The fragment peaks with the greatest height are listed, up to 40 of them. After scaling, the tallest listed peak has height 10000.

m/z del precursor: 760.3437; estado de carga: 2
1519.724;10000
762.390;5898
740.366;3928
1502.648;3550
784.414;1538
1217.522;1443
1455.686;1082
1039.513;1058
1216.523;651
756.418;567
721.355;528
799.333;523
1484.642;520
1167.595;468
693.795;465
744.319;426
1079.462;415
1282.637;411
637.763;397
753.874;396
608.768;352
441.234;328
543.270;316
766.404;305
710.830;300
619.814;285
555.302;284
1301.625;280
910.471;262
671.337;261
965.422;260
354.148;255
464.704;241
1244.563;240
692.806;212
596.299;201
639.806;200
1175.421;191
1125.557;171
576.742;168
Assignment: W(kyn)LHNEDQM(ox)AVEK, probability 0.40
Neutral mass: 1518.673 Da
Peak labels: 608.77 is y10++; 721.36 is y6; 799.33 is b6; 965.42 is y8; 1079.46 is y9; 1216.52 is y10

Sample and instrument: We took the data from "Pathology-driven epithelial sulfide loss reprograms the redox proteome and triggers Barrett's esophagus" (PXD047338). The material is from Homo sapiens. Biopsies lysed in HEN buffer with NBF-Cl; persulfidated proteins enriched (dimedone-based switch) or total proteome after methanol/chloroform precipitation; trypsin digestion, HLB desalting; nanoLC C18 gradient, timsTOF Pro 2 PASEF DDA; PEAKS Online. Recorded for this sample: material: esophageal biopsy. Protease for the digest: trypsin. Tandem mass spectra were obtained on timsTOF Pro 2.